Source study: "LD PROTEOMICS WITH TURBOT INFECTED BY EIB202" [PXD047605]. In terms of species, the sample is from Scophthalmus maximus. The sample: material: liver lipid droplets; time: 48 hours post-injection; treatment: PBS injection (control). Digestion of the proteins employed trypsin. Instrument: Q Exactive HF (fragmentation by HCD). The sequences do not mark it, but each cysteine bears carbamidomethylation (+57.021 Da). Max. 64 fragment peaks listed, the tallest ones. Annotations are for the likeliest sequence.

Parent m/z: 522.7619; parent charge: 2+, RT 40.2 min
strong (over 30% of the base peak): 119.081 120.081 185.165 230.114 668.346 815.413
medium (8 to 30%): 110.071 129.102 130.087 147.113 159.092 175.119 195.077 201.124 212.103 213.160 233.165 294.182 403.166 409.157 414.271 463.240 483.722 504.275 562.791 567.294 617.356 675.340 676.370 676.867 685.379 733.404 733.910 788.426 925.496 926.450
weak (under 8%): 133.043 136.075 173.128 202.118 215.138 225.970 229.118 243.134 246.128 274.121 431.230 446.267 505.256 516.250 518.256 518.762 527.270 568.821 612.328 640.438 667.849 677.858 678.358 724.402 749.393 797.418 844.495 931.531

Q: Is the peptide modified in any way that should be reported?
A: None.

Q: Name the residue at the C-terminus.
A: K, that is, lysine.

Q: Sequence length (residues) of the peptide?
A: Peptide length = 8 residues.

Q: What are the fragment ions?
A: 147.113 -> y1+; 294.182 -> y2+; 567.294 -> y4+; 668.346 -> y5+; 815.413 -> y6+; 230.114 -> b2+; 129.102 -> y1-H2O+; 130.087 -> y1-NH3+; 926.450 -> y7-NH3+; 212.103 -> b2-H2O+; 202.118 -> a2+; 409.157 -> internal-FTC; 120.081 -> imm. F; 133.043 -> imm. C(cam)

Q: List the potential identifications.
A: TQFTCLFK
Confidence: 99%
Could also be: none
Probably mixed in: LSGM[Oxidation]IIPGLK, 2+, precursor 522.81. Ions: 201.124 -> b2+; 414.271 -> y4+; 640.438 -> y6+; 844.495 -> y8+; 931.531 -> y9+